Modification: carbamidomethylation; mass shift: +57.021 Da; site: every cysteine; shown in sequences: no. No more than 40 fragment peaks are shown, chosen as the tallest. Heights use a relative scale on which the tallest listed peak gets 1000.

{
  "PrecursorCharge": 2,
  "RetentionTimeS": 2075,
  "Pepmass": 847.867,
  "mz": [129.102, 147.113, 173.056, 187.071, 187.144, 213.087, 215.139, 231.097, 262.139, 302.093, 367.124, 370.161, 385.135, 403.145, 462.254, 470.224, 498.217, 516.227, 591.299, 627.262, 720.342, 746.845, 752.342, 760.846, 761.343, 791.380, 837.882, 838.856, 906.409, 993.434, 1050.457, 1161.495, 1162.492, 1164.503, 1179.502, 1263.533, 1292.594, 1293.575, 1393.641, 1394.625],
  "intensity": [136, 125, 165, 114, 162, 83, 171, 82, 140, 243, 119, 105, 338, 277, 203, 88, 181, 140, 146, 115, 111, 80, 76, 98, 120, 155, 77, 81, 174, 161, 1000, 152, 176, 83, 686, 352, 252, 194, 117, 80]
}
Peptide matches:
* DGETLEGSDAEESLDK (99%)
Modifications: none
Molecular formula: C67H107N17O34
Explained intensity: 80%
Taxon: Homo sapiens
Residues the ladder does not order: D1-G2, S13-L14
Identified fragments: 129.102 (y1-H2O), 147.113 (y1), 173.056 (b2), 187.071 (int GE), 187.144 (int TL-CO), 213.087 (int ET-H2O), 215.139 (int TL), 231.097 (int ET), 262.139 (y2), 302.093 (b3), 385.135 (b4-H2O), 403.145 (b4), 462.254 (y4), 498.217 (b5-H2O), 516.227 (b5), 591.299 (y5), 627.262 (b6-H2O), 720.342 (y6), 791.380 (y7), 838.856 (precursor-H2O^2+), 906.409 (y8), 993.434 (y9), 1050.457 (y10), 1161.495 (y11-H2O), 1162.492 (y11-NH3), 1179.502 (y11), 1292.594 (y12), 1393.641 (y13)

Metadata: The sample material stems from Homo sapiens. The sample: strain: LoVo. Digestion protease: trypsin. The experiment used HCD for fragmentation.